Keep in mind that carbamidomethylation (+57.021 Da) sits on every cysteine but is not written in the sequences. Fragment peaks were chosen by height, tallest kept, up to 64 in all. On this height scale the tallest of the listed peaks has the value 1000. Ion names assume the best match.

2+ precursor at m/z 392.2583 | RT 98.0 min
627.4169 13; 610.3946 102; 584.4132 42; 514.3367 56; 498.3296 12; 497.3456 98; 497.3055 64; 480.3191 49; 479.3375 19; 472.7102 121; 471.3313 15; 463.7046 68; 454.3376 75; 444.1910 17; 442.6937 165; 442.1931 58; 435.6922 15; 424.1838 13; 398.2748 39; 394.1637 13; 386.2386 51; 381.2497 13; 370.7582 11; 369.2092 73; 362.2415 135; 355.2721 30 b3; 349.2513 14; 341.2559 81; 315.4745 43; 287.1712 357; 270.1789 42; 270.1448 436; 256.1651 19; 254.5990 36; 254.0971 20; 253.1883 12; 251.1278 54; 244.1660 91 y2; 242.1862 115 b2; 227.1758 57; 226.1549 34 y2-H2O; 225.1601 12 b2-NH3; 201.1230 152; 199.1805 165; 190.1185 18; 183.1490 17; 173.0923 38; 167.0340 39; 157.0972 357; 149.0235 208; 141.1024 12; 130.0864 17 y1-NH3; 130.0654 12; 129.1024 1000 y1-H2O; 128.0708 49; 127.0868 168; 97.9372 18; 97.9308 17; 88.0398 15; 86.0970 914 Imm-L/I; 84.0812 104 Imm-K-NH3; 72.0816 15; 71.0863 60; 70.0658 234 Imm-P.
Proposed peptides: {"KIIGQPK": "75%"}

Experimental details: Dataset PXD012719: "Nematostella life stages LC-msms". The biological source of the sample is Nematostella vectensis. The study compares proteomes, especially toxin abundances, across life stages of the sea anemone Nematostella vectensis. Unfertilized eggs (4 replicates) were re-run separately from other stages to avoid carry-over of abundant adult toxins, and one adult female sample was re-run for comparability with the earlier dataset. Cleavage enzyme: trypsin. For these measurements the instrument was Q Exactive and fragmentation was done by HCD.